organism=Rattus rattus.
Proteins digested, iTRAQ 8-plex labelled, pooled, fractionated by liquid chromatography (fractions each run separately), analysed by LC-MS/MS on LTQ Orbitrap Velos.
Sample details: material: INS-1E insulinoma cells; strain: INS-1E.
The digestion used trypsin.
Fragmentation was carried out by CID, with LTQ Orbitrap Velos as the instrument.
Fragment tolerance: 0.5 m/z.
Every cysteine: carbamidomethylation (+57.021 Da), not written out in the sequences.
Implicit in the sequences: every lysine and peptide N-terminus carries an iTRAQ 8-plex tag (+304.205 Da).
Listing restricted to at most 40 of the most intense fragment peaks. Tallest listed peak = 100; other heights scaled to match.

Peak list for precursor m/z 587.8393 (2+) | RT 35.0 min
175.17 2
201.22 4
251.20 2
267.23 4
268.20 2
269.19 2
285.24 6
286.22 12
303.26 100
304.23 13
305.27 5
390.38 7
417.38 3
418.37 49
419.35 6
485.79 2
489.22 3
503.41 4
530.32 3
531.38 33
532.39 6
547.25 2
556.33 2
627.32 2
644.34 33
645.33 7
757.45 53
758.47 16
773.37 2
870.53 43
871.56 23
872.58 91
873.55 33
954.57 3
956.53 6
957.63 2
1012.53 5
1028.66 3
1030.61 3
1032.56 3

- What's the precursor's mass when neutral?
  Take the m/z, subtract 1.00728, multiply what remains by 2, and you get 1173.664 Da.

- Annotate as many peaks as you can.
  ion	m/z
y1	175.17
y2-H2O	285.24
y2-NH3	286.22
y2	303.26
a1	390.38
b1	418.37
b1 isotope	419.35
a2	503.41
y4-NH3	530.32
b2	531.38
b2 isotope	532.39
y4	547.25
y5-NH3	627.32
y5	644.34
y5 isotope	645.33
y6	757.45
y6 isotope	758.47
b5	872.58
b5 isotope	873.55

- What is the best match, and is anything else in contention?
  ILPEDQR
Match probability: 0.85
Other possibilities: IIPEDQR - 0.10
These differ only by I and L, which have the same mass.

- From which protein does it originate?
  Crystallin beta-gamma domain containing 3 (Crybg3, M0RDY6, Rattus norvegicus), residues 182 to 188 (not unique: other genes encoding it, 1).

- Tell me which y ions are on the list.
  y1, y2, y4, y5 and y6.

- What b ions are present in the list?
  b1, b2 and b5.